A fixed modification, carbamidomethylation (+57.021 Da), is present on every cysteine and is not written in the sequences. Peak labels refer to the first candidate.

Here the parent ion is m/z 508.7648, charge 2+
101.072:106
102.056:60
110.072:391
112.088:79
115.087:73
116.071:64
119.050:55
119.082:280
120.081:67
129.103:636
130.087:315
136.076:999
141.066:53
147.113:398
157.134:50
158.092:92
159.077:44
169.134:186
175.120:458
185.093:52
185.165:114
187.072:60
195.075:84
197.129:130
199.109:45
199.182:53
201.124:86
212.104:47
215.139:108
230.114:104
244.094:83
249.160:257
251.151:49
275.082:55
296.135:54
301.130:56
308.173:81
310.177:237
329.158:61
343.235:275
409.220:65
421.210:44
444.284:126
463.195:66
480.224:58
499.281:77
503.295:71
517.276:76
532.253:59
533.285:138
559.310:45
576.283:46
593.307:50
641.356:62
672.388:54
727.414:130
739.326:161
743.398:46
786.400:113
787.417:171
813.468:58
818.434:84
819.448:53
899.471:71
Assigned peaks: 129.103: y1-H2O+, 147.113: y1+, 130.087: y1-NH3+, 343.235: y3+, 787.417: y7+, 444.284: y4+, 101.072: imm Q, 230.114: b2+, 672.388: y6+, 212.104: b2-H2O+, 559.310: y5+
Peptide call: TQDLDTPVK, 0.99
Mods: none | Formula: C43H73N11O17 | Theoretical neutral mass: 1015.5186 Da | Organism: Neurospora crassa | Precursor neutral mass: 1015.515 Da | Order not fixed by the main ion series: T1-Q2, P7-V8

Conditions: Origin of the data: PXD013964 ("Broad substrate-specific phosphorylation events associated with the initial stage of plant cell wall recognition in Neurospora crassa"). Taxon: Neurospora crassa. Peptides were generated by digestion with trypsin. Acquisition instrument: Q Exactive.